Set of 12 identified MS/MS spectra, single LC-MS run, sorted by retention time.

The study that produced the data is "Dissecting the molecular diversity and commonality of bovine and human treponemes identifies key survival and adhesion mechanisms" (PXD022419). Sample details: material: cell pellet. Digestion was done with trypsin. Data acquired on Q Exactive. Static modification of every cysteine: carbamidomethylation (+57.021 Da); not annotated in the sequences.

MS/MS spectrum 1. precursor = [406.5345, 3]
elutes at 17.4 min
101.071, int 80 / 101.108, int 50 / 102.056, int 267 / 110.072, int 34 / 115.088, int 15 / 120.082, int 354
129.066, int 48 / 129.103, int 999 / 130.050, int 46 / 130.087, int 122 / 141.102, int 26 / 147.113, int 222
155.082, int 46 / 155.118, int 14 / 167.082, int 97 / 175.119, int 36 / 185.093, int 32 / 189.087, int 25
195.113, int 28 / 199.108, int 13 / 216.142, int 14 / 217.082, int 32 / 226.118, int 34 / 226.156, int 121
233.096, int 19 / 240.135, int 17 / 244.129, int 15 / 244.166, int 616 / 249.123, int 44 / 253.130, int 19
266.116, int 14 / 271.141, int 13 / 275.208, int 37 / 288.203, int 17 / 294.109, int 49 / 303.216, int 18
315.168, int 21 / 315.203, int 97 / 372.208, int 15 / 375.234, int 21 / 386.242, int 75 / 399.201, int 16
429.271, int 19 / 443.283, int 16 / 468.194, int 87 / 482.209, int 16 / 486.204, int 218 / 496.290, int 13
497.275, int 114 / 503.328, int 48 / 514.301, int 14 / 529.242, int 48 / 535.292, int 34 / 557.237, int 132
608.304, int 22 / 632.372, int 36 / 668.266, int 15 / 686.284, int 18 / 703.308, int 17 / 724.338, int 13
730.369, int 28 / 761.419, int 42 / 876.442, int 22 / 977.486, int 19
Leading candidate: EMKDAEQAAPK
Probability correct: 0.99
Runners-up: none
Assignments: 101.071 -> imm(Q), 101.108 -> imm(K), 102.056 -> a1, 129.103 -> y1-H2O, 130.087 -> y1-NH3, 147.113 -> y1, 226.156 -> y2-H2O, 233.096 -> a2, 240.135 -> int(AAP), 244.166 -> y2, 271.141 -> int(QAA), 315.168 -> int(KDA), 315.203 -> y3, 386.242 -> y4, 486.204 -> b4-H2O, 497.275 -> y5-NH3, 514.301 -> y5, 557.237 -> b5-H2O, 686.284 -> b6-H2O
Probably mixed in: LKTDEESLRK (3+, m/z 406.90): 303.216 -> y2, 503.328 -> y4, 632.372 -> y5, 761.419 -> y6, 876.442 -> y7, 977.486 -> y8

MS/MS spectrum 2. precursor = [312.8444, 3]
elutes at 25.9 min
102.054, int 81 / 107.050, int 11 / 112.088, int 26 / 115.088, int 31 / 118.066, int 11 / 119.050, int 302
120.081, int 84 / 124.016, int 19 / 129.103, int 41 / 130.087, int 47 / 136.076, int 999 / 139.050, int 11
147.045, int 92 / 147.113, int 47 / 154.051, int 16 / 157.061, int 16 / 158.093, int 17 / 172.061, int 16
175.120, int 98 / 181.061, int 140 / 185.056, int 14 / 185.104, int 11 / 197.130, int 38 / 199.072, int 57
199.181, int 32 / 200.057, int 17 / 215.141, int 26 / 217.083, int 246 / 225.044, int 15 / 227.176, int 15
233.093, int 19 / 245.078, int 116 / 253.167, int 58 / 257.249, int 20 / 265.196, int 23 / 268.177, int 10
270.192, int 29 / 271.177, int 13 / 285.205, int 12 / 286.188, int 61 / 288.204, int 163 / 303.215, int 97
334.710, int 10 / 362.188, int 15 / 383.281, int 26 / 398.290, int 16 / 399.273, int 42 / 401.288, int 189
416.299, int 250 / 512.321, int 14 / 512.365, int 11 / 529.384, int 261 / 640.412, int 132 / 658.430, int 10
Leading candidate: YDELLRK
Probability correct: 0.99
Runners-up: none
Assignments: 102.054 -> imm(E), 112.088 -> imm(R-NH3), 129.103 -> y1-H2O, 130.087 -> y1-NH3, 136.076 -> imm(Y), 147.113 -> y1, 199.181 -> int(LL-CO), 217.083 -> int(DE-CO), 227.176 -> int(LL), 245.078 -> int(DE), 265.196 -> y4(2+), 270.192 -> int(LR), 285.205 -> y2-H2O, 286.188 -> y2-NH3, 303.215 -> y2, 383.281 -> int(LLR), 398.290 -> y3-H2O, 399.273 -> y3-NH3, 416.299 -> y3, 512.321 -> int(ELLR), 529.384 -> y4, 640.412 -> y5-H2O, 658.430 -> y5

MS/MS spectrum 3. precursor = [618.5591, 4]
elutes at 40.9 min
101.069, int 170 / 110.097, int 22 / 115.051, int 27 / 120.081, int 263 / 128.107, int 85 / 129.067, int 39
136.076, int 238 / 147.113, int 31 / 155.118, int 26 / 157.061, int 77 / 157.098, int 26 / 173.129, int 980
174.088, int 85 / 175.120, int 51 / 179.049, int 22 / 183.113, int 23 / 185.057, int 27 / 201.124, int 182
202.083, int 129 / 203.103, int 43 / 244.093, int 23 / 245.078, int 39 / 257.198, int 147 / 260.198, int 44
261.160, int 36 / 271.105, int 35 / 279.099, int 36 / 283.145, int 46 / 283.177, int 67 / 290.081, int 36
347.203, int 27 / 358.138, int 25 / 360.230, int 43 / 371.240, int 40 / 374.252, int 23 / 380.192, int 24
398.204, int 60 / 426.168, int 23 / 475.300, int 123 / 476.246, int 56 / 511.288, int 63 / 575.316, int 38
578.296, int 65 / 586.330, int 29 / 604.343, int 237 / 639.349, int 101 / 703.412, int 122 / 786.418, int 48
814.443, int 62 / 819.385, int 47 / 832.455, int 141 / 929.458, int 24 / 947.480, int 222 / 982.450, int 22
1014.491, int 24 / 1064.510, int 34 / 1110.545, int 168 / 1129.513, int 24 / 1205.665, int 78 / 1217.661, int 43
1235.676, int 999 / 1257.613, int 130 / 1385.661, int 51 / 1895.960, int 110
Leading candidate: TVNSSSPGKDIQFYDEVETARK
Probability correct: 0.99
Runners-up: none
Assignments: 120.081 -> imm(F), 136.076 -> imm(Y), 147.113 -> y1, 173.129 -> a2, 174.088 -> int(NS-CO), 183.113 -> b2-H2O, 201.124 -> b2, 202.083 -> int(NS), 245.078 -> int(DE), 279.099 -> int(YD), 283.177 -> int(PGK), 374.252 -> y3, 398.204 -> int(PGKD), 426.168 -> int(FYD), 475.300 -> y4, 511.288 -> int(PGKDI), 586.330 -> y5-H2O, 604.343 -> y5, 639.349 -> int(PGKDIQ), 703.412 -> y6, 814.443 -> y7-H2O, 832.455 -> y7, 947.480 -> y8, 1110.545 -> y9, 1257.613 -> y10, 1385.661 -> y11, 1895.960 -> y16

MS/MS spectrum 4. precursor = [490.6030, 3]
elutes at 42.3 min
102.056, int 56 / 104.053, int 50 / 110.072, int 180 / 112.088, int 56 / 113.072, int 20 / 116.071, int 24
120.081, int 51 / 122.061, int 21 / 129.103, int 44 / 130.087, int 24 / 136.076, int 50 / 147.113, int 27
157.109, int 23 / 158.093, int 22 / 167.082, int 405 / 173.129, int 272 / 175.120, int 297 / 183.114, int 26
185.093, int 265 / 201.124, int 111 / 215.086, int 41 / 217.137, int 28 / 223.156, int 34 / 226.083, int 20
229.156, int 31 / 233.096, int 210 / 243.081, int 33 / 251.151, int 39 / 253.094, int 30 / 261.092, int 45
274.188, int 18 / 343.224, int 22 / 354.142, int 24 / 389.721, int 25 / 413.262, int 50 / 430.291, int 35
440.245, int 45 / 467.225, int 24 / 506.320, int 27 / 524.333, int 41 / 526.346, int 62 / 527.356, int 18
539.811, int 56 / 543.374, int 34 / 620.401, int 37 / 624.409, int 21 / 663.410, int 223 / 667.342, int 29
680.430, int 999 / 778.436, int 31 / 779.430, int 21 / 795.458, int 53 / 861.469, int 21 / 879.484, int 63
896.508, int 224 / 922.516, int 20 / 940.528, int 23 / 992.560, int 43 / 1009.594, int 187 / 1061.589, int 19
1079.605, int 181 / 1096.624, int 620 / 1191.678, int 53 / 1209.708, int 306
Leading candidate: EMLSLTDHLVRR
Probability correct: 0.99
Runners-up: none
Assignments: 102.056 -> a1, 104.053 -> imm(M), 110.072 -> imm(H), 112.088 -> imm(R-NH3), 157.109 -> y1-H2O, 158.093 -> y1-NH3, 173.129 -> int(LS-CO), 175.120 -> y1, 183.114 -> int(LS-H2O), 201.124 -> int(LS), 223.156 -> int(HL-CO), 233.096 -> a2, 243.081 -> b2-H2O, 251.151 -> int(HL), 253.094 -> int(DH), 261.092 -> b2, 354.142 -> int(TDH), 389.721 -> y6-NH3(2+), 413.262 -> y3-NH3, 430.291 -> y3, 440.245 -> y7-NH3(2+), 467.225 -> int(LTDH), 506.320 -> int(HLVR), 526.346 -> y4-NH3, 539.811 -> y9-H2O(2+), 543.374 -> y4, 663.410 -> y5-NH3, 680.430 -> y5, 778.436 -> y6-NH3, 795.458 -> y6, 879.484 -> y7-NH3, 896.508 -> y7, 992.560 -> y8-NH3, 1009.594 -> y8, 1079.605 -> y9-NH3, 1096.624 -> y9, 1209.708 -> y10

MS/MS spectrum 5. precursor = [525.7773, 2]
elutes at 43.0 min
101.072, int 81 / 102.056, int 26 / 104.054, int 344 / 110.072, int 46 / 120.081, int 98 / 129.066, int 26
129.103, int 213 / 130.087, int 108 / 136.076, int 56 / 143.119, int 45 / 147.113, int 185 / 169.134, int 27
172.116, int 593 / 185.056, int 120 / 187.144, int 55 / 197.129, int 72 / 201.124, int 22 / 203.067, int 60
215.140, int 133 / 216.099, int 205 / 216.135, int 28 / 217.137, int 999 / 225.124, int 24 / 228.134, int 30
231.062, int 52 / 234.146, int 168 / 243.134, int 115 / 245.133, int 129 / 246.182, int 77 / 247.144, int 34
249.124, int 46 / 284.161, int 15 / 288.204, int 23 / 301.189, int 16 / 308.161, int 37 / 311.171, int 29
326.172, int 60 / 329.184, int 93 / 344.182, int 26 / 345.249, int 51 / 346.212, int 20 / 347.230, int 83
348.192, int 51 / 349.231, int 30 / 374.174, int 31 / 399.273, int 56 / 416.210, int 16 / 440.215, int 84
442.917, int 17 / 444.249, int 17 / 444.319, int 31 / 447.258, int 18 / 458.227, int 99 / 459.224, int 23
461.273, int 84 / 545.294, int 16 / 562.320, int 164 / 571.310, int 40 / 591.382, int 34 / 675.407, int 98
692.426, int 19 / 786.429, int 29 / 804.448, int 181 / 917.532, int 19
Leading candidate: DDQTFVVVK
Probability correct: 0.90
Runners-up: none
Assignments: 101.072 -> imm(Q), 120.081 -> imm(F), 129.103 -> y1-H2O, 130.087 -> y1-NH3, 147.113 -> y1, 203.067 -> a2, 231.062 -> b2, 246.182 -> y2, 345.249 -> y3, 444.319 -> y4, 591.382 -> y5, 675.407 -> y6-NH3
Probably mixed in: MIEITNISK (2+, m/z 524.79): 234.146 -> y2, 245.133 -> b2, 347.230 -> y3, 374.174 -> b3, 461.273 -> y4, 562.320 -> y5, 804.448 -> y7, 917.532 -> y8

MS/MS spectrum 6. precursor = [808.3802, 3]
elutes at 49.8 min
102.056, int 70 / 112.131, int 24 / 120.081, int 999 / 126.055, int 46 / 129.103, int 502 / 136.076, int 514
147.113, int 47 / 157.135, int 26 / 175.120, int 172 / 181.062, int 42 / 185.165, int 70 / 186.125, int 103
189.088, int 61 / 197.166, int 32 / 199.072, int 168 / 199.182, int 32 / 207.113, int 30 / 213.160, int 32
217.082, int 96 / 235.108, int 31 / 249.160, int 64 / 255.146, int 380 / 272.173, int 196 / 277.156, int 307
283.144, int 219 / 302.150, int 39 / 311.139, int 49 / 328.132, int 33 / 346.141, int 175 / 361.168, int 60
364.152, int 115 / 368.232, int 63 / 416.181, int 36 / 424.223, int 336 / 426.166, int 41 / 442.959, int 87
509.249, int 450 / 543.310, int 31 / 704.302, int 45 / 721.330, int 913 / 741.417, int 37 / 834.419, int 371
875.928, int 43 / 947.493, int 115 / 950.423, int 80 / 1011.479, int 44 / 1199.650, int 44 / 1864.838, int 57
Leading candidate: ESFYFDGKDDSGKILPDGNYR
Probability correct: 0.90
Runners-up: none
Assignments: 102.056 -> a1, 120.081 -> imm(F), 136.076 -> imm(Y), 175.120 -> y1, 186.125 -> int(GK), 189.088 -> a2, 199.072 -> b2-H2O, 207.113 -> int(SF-CO), 217.082 -> b2, 235.108 -> int(SF), 283.144 -> int(FY-CO), 311.139 -> int(FY), 346.141 -> b3-H2O, 361.168 -> y6(2+), 364.152 -> b3, 416.181 -> int(DGKD), 426.166 -> int(YFD), 509.249 -> y4, 704.302 -> y6-NH3, 721.330 -> y6, 834.419 -> y7, 947.493 -> y8

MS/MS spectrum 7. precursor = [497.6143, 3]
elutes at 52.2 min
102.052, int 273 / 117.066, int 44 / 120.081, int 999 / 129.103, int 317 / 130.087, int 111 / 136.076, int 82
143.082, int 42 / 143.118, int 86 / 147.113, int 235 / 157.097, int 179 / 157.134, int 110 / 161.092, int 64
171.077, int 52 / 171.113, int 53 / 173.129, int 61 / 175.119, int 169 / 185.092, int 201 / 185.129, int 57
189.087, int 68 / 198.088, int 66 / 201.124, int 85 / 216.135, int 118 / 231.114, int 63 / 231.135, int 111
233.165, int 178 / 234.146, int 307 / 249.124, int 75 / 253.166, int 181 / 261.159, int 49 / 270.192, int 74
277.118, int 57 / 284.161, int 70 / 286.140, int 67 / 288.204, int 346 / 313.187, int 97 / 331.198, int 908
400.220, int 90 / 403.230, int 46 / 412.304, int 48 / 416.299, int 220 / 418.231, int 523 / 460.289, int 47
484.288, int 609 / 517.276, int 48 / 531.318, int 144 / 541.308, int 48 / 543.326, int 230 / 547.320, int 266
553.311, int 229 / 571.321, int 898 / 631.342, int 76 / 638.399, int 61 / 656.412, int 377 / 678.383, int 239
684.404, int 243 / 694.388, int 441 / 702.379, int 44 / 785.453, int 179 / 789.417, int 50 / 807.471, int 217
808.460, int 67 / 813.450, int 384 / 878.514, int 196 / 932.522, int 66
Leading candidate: IRVDSIEFLSPSK
Probability correct: 0.99
Runners-up: none
Assignments: 120.081 -> imm(F), 129.103 -> y1-H2O, 130.087 -> y1-NH3, 147.113 -> y1, 157.097 -> y3-H2O(2+), 173.129 -> int(SI-CO), 185.092 -> int(SP), 201.124 -> int(SI), 216.135 -> y2-H2O, 233.165 -> int(FL-CO), 234.146 -> y2, 249.124 -> int(EF-CO), 253.166 -> b2-NH3, 261.159 -> int(FL), 270.192 -> b2, 277.118 -> int(EF), 313.187 -> y3-H2O, 331.198 -> y3, 400.220 -> y4-H2O, 418.231 -> y4, 484.288 -> b4, 531.318 -> y5, 543.326 -> a5, 553.311 -> b5-H2O, 571.321 -> b5, 656.412 -> a6, 678.383 -> y6, 684.404 -> b6, 785.453 -> a7, 789.417 -> y7-H2O, 813.450 -> b7
Probably mixed in: STIFSALTR (2+, m/z 498.28): 175.119 -> y1, 189.087 -> b2, 460.289 -> y4, 547.320 -> y5, 694.388 -> y6, 807.471 -> y7

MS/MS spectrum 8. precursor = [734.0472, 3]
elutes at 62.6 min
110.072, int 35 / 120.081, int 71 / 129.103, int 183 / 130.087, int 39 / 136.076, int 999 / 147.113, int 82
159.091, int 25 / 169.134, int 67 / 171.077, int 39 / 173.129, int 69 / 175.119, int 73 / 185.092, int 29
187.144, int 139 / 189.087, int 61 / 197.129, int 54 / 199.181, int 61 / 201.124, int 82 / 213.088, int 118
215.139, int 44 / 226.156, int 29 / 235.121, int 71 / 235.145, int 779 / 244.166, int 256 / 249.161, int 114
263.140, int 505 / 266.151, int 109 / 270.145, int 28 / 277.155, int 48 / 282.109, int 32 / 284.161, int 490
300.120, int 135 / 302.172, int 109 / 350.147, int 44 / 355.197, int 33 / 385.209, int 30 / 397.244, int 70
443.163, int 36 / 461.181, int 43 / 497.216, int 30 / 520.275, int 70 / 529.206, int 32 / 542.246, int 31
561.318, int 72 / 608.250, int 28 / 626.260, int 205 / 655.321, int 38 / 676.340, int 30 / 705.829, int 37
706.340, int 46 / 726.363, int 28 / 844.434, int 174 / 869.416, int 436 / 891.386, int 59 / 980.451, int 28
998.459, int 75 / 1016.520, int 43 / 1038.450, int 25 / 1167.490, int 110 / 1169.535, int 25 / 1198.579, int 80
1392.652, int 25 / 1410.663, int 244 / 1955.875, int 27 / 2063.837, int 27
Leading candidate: VYISTIIPDSIEPHDFEPK
Probability correct: 0.90
Runners-up: none
Assignments: 110.072 -> imm(H), 120.081 -> imm(F), 129.103 -> y1-H2O, 130.087 -> y1-NH3, 136.076 -> imm(Y), 147.113 -> y1, 171.077 -> int(ST-H2O), 173.129 -> int(IS-CO), 185.092 -> int(PD-CO), 187.144 -> int(TI-CO), 189.087 -> int(ST), 197.129 -> int(TI-H2O), 201.124 -> int(IS), 213.088 -> int(PD), 215.139 -> int(TI), 226.156 -> y2-H2O, 235.121 -> int(PH), 235.145 -> a2, 244.166 -> y2, 249.161 -> int(YI-CO), 263.140 -> b2, 277.155 -> int(YI), 282.109 -> int(PDS-H2O), 284.161 -> int(IST-H2O), 300.120 -> int(PDS), 302.172 -> int(IST), 350.147 -> int(PHD), 355.197 -> y3-H2O, 497.216 -> int(PHDF), 520.275 -> y4, 529.206 -> int(HDFE), 542.246 -> int(PDSIE), 626.260 -> int(PHDFE), 705.829 -> y12(2+), 869.416 -> y7, 980.451 -> y8-H2O, 998.459 -> y8, 1198.579 -> y10, 1392.652 -> y12-H2O, 1410.663 -> y12

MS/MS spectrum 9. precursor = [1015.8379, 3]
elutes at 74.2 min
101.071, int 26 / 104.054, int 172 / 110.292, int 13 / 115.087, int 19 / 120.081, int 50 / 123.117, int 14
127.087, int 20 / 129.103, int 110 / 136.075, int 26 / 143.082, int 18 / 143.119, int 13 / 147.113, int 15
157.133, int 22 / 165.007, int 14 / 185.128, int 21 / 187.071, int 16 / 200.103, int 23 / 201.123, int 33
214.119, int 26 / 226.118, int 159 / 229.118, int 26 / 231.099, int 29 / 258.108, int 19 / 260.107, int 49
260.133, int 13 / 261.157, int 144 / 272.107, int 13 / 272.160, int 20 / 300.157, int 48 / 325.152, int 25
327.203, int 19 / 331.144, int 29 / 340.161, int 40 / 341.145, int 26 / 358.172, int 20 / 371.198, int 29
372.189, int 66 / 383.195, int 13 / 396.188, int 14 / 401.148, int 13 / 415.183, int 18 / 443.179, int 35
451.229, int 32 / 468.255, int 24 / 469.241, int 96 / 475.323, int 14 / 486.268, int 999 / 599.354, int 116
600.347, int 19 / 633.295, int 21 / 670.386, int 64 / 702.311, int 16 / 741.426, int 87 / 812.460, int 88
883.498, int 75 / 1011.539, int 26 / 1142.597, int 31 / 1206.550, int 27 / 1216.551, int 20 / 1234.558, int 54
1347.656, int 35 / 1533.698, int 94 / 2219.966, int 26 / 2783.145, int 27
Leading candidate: LGMTETGDETKAIADIDAAMQAAAALPQNK
Probability correct: 0.90
Runners-up: none
Assignments: 101.071 -> imm(Q), 104.054 -> imm(M), 115.087 -> int(AA-CO), 129.103 -> y1-H2O, 143.082 -> int(AA), 143.119 -> a2, 147.113 -> y1, 157.133 -> int(AI-CO), 185.128 -> int(AI), 187.071 -> int(AD), 200.103 -> int(QA), 201.123 -> int(DI-CO), 214.119 -> int(AAA), 226.118 -> int(PQ), 229.118 -> int(DI), 231.099 -> int(TE), 258.108 -> int(DAA), 260.107 -> int(MQ), 261.157 -> y2, 300.157 -> int(IAD), 327.203 -> int(AAAL), 331.144 -> int(AMQ), 340.161 -> int(PQN), 372.189 -> y3-NH3, 415.183 -> int(ADID), 468.255 -> y4-H2O, 469.241 -> y4-NH3, 486.268 -> y4, 599.354 -> y5, 633.295 -> b6, 670.386 -> y6, 741.426 -> y7, 812.460 -> y8, 883.498 -> y9, 1011.539 -> y10, 1142.597 -> y11, 1216.551 -> b12-H2O, 1234.558 -> b12, 1347.656 -> b13, 1533.698 -> b15

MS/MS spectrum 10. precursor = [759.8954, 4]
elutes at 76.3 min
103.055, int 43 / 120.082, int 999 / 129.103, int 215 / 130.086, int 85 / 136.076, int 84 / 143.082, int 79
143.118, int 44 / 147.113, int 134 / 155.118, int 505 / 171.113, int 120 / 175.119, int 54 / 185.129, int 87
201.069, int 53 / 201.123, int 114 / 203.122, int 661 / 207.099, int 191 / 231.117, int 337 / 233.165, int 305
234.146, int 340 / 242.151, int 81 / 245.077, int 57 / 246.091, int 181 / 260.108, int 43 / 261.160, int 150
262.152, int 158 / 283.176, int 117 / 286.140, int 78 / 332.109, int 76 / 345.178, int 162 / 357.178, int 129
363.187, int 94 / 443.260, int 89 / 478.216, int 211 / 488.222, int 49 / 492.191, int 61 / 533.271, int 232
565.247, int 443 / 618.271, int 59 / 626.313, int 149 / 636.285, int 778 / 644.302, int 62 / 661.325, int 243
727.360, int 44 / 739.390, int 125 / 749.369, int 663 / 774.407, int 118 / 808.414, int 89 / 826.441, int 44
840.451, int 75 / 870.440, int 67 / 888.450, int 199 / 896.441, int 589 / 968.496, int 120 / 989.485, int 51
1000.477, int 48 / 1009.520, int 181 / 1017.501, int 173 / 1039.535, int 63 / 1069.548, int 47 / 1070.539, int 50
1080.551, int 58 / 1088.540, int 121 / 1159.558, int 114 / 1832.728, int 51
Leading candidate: VMAGLDSTITPGKVEDISAAALFLASDESK
Probability correct: 0.90
Runners-up: none
Assignments: 120.082 -> imm(F), 129.103 -> y1-H2O, 130.086 -> y1-NH3, 143.082 -> int(AA), 143.118 -> int(GL-CO), 147.113 -> y1, 171.113 -> int(GL), 185.129 -> int(AL), 201.123 -> int(IS), 203.122 -> a2, 231.117 -> b2, 233.165 -> int(LF-CO), 234.146 -> y2, 242.151 -> int(AGL), 245.077 -> int(ED), 260.108 -> int(MAG), 261.160 -> int(LF), 283.176 -> int(PGK), 286.140 -> int(GLD), 332.109 -> int(SDE), 345.178 -> y3-H2O, 357.178 -> int(AGLD), 363.187 -> y3, 478.216 -> y4, 565.247 -> y5, 618.271 -> y6-H2O, 626.313 -> int(PGKVED), 636.285 -> y6, 749.369 -> y7, 870.440 -> b9-H2O, 888.450 -> b9, 896.441 -> y8, 989.485 -> b10, 1009.520 -> y9, 1080.551 -> y10

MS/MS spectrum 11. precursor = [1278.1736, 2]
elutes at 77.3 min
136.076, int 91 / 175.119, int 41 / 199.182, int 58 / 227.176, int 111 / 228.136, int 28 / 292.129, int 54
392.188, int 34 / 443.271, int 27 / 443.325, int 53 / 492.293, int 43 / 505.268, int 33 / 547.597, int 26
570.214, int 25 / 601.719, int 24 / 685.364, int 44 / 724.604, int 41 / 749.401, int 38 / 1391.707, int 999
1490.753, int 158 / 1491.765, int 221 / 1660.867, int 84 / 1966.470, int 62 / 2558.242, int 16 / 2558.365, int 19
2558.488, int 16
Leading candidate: LIYDYQVAVVPGNVFGAGAEGFIR
Probability correct: 0.90
Runners-up: none
Assignments: 136.076 -> imm(Y), 175.119 -> y1, 199.182 -> a2, 227.176 -> b2, 228.136 -> int(QV), 292.129 -> int(YQ), 492.293 -> y4, 505.268 -> b4, 749.401 -> y7, 1391.707 -> y14, 1490.753 -> y15, 1491.765 -> y15 M+1, 1660.867 -> y17

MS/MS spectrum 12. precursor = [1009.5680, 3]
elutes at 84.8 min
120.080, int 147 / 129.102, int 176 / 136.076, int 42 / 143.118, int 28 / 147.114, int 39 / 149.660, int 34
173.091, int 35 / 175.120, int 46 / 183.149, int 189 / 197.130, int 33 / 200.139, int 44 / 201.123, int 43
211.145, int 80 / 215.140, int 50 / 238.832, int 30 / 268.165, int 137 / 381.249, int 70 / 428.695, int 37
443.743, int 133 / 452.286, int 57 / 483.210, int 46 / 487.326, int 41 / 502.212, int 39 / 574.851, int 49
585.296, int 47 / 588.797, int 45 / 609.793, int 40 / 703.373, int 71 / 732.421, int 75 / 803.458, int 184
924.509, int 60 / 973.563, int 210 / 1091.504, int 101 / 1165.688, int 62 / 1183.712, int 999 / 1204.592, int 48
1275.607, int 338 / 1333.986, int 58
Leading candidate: AKDAGFLTDGDLAILTAGIPIGLAGSTNILK
Probability correct: 0.90
Runners-up: none
Assignments: 120.080 -> imm(F), 129.102 -> y1-H2O, 147.114 -> y1, 173.091 -> int(TA), 183.149 -> int(IP-CO), 197.130 -> int(LT-H2O), 200.139 -> b2, 211.145 -> int(IP), 215.140 -> int(LT), 268.165 -> int(GIP), 381.249 -> int(GIPI), 452.286 -> int(PIGLA), 487.326 -> y4, 703.373 -> b7, 732.421 -> y7, 803.458 -> y8, 973.563 -> y10, 1091.504 -> b11, 1165.688 -> y12-H2O, 1183.712 -> y12, 1204.592 -> b12, 1275.607 -> b13